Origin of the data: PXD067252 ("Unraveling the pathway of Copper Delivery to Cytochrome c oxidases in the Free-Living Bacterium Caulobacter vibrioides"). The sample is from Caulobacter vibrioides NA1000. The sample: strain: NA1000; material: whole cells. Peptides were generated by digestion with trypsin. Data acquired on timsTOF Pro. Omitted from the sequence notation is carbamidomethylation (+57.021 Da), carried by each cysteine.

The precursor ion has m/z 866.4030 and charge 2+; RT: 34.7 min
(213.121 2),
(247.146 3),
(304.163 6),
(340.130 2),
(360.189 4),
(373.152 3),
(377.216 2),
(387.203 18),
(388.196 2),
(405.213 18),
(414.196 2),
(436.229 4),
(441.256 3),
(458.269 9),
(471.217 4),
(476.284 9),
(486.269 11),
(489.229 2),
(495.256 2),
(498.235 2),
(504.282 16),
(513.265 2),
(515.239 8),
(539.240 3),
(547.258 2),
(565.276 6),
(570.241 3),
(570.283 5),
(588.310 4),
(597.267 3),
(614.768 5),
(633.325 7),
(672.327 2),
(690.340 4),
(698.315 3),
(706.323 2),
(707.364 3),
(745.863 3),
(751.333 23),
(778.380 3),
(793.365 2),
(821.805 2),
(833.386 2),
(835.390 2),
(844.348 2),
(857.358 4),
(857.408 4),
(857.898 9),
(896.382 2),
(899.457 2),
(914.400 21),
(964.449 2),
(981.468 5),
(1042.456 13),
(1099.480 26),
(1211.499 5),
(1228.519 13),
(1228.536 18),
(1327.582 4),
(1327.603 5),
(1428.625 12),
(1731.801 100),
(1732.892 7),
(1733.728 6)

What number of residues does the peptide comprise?
15 residues long.

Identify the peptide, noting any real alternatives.
FGVTVEGQYGEENFR
Match confidence: 99%

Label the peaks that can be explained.
- prec, 1731.801
- y9, 1099.480
- y6, 751.333
- y7, 914.400
- b4, 405.213
- b4-18, 387.203
- b5, 504.282
- y10, 1228.519
- y8, 1042.456
- y12, 1428.625
- b5-18, 486.269
- a5, 476.284
- prec-17^2+, 857.898
- b6, 633.325
- y4, 565.276
- b3, 304.163
- y10^2+, 614.768
- y10-17, 1211.499
- b9, 981.468
- prec-18^2+, 857.408
- y11, 1327.582
- b7, 690.340
- y3, 436.229
- b9-17, 964.449
- int. VEGQ, 414.196
- y4-18, 547.258
- a4, 377.216
- y7-18, 896.382
- b7-18, 672.327